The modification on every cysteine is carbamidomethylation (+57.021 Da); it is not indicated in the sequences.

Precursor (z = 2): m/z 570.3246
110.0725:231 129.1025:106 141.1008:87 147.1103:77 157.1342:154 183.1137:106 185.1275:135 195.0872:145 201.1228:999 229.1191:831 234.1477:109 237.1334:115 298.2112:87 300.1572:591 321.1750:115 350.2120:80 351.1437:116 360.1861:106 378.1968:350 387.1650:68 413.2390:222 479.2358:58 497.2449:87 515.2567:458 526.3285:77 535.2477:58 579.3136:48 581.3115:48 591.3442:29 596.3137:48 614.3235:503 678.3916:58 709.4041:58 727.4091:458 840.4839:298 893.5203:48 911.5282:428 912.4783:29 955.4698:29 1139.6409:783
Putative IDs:
#1 DLALLVHGSSK: very high
Modified residues: none
Theoretical neutral mass: 1138.6346 Da
Intensity explained: 90%
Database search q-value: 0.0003
Order not fixed by the main ion series: D1-L2
Identified fragments: immonium H 110.0725, y1-H2O 129.1025, y1 147.1103, internal LA-CO 157.1342, internal LA 185.1275, internal HG 195.0872, a2 201.1228, b2 229.1191, y2 234.1477, internal VH 237.1334, internal LAL 298.2112, b3 300.1572, y3 321.1750, y4-H2O 360.1861, y4 378.1968, b4 413.2390, y5-H2O 497.2449, y5 515.2567, b5 526.3285, y6-H2O 596.3137, y6 614.3235, y7-H2O 709.4041, y7 727.4091, y8 840.4839, y9-H2O 893.5203, y9 911.5282, p 1139.6409

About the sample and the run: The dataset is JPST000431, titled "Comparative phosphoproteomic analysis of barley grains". The study asks how abscisic acid signalling through protein phosphorylation changes during after-ripening, when barley seed dormancy is lost. Phosphoproteomes of embryos from barley grains were compared. Sample details: organism: Hordeum vulgare; material: seed embryo; extract: phosphopeptide enrichment (HAMMOC). Proteins were digested with trypsin. Mass spectrometer used: TripleTOF 5600.